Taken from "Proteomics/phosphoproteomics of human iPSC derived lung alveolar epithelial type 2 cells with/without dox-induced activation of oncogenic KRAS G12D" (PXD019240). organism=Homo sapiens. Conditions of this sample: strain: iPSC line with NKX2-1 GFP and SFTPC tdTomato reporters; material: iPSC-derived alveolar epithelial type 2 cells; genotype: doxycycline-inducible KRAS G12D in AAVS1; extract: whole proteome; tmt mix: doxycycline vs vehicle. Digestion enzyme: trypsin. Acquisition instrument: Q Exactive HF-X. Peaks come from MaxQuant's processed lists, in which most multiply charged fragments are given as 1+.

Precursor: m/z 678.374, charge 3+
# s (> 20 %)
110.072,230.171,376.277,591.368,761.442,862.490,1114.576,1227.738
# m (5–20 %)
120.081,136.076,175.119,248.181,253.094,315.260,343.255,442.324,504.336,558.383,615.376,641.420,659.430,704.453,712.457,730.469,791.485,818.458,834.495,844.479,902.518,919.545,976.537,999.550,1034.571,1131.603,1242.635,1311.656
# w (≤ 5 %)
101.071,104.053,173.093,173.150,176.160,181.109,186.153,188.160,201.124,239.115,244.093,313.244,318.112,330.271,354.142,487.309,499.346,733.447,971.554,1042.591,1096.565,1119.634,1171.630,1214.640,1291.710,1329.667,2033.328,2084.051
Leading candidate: [+229.1629]-LVGDFTHDQSISQK[+229.1629], 99%
Modifications: a TMT 6/10/11-plex tag on the N-terminus and a TMT 6/10/11-plex tag on K14; Theoretical neutral mass: 2032.0995 Da; Bonds covered: 12 of 13; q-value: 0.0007; Protein match: Nuclear pore complex protein Nup205 (NUP205, Q92621); Protein positions: 933-946; Neutral mass: 2032.100 Da; Residues the ladder does not order: D4-F5
Peak labels: 110.07 imm H | 230.17 tag ion | 591.37 y3 | 1114.58 b8 | 862.49 b6 | 376.28 y1 | 761.44 b5 | 343.26 b1 | 253.09 int. HD | 120.08 imm F | 791.49 y5 | 504.34 y2 | 704.45 y4 | 844.48 b6-H2O | 1034.57 y7 | 1311.66 b10-H2O | 442.32 b2 | 315.26 a1 | 1242.64 b9 | 902.52 y6-NH3 | 834.50 a6 | 919.55 y6 | 999.55 b7 | 1329.67 b10 | 101.07 imm Q | 733.45 a5 | 1171.63 y8 | 487.31 y2-NH3 | 354.14 int. THD | 971.55 a7 | 239.12 int. TH | 201.12 int. SI | 499.35 b3 | 1214.64 a9 | 244.09 int. DQ | 1096.57 b8-H2O